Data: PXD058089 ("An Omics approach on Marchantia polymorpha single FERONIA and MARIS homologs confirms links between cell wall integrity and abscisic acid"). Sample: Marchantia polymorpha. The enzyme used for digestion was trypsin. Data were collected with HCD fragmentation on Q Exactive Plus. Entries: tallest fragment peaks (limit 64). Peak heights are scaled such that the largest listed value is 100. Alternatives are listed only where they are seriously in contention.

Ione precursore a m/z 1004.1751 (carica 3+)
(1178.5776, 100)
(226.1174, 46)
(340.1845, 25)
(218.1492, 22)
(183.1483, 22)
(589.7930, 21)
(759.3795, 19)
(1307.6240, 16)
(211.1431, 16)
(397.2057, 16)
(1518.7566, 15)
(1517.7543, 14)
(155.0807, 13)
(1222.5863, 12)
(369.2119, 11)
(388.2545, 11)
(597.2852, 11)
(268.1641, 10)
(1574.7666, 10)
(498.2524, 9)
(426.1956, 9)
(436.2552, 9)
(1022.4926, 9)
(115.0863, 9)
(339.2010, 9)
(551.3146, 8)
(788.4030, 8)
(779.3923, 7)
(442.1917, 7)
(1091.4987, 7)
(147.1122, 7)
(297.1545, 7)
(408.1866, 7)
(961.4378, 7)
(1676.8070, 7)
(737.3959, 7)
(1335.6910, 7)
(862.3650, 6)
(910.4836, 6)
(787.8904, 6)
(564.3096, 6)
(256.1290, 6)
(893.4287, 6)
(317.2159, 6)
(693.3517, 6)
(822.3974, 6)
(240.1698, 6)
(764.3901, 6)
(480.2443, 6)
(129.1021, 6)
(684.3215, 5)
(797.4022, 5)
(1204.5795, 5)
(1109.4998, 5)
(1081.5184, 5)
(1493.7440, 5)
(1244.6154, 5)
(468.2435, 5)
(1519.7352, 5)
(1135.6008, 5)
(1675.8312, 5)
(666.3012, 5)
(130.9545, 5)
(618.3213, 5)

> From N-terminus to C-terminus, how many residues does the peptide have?
It contains 27 residues.

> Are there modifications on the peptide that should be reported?
Nope.

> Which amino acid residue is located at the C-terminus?
Lysine, i.e. K.

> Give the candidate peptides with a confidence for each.
#1 EAPQPIQEESLLTGPLEPTNEWYAVAK (prob. 99%)

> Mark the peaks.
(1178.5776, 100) y10
(226.1174, 46) int(PQ)
(340.1845, 25) int(PLE)
(218.1492, 22) y2
(183.1483, 22) int(PI-CO)
(589.7930, 21) y10++
(759.3795, 19) y13++
(1307.6240, 16) y11
(211.1431, 16) int(PI)
(397.2057, 16) int(GPLE)
(1518.7566, 15) y13 M+1
(1517.7543, 14) y13
(155.0807, 13) int(GP)
(1222.5863, 12) b11
(369.2119, 11) int(LTGP)
(388.2545, 11) y4
(597.2852, 11) int(PIQEE)
(268.1641, 10) int(GPL)
(1574.7666, 10) y14
(498.2524, 9) unknown
(426.1956, 9) b4
(436.2552, 9) int(PQPI)
(1022.4926, 9) unknown
(115.0863, 9) unknown
(339.2010, 9) int(QPI)
(551.3146, 8) y5
(788.4030, 8) unknown
(779.3923, 7) unknown
(442.1917, 7) int(EPTN)
(1091.4987, 7) b10-H2O
(147.1122, 7) y1
(297.1545, 7) int(APQ)
(408.1866, 7) b4-H2O
(961.4378, 7) unknown
(1676.8070, 7) unknown
(737.3959, 7) y6
(1335.6910, 7) b12
(862.3650, 6) unknown
(910.4836, 6) unknown
(787.8904, 6) y14++
(564.3096, 6) int(PQPIQ)
(256.1290, 6) int(TGP)
(893.4287, 6) b8
(317.2159, 6) y3
(693.3517, 6) int(PQPIQE)
(822.3974, 6) unknown
(240.1698, 6) unknown
(764.3901, 6) b7
(480.2443, 6) unknown
(129.1021, 6) y1-H2O
(684.3215, 5) unknown
(797.4022, 5) unknown
(1204.5795, 5) b11-H2O
(1109.4998, 5) b10
(1081.5184, 5) y9
(1493.7440, 5) b14
(1244.6154, 5) y22++
(468.2435, 5) int(PIQE)
(1519.7352, 5) unknown
(1135.6008, 5) unknown
(1675.8312, 5) y15
(666.3012, 5) unknown
(130.9545, 5) unknown
(618.3213, 5) b6-H2O

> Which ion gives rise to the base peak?
m/z 1178.5776 is due to y10, that is, the last 10 residues (PTNEWYAVAK), charge 1+.

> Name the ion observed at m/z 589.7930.
At m/z 589.7930: y10++, corresponding to the last 10 residues (PTNEWYAVAK), charge 2+.

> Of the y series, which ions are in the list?
y1, y2, y3, y4, y5, y6, y9, y10, y11, y13, y14, y15 and y22.

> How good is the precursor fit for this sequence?
Taking 1004.1730 as the calculated m/z, the error equals +2.1 ppm.